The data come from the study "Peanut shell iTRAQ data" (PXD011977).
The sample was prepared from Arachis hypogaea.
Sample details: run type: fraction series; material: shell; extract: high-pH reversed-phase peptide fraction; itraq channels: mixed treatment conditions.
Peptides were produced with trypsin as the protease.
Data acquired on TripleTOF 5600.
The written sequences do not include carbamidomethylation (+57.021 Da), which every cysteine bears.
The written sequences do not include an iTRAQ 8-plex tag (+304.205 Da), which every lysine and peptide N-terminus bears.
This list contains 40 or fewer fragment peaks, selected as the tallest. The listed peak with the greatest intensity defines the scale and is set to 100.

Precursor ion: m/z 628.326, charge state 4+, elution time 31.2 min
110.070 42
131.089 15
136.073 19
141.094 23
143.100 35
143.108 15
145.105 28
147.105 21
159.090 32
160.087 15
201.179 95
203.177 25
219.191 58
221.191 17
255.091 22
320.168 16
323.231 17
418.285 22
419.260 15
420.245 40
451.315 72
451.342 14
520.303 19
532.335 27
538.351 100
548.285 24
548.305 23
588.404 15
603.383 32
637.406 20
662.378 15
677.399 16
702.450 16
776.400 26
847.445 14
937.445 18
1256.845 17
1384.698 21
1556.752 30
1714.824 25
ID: DGAIDATLDHAN(+0.98)GWMVSK 0.80
Observed mass: 2509.275 Da
Labelled peaks: [(110.070, "imm. H"), (159.090, "imm. W"), (420.245, "b1"), (451.315, "y1"), (520.303, "a3"), (538.351, "y2"), (548.305, "b3"), (637.406, "y3"), (776.400, "b5"), (847.445, "b6"), (937.445, "b15++"), (1384.698, "b11"), (1556.752, "b13")]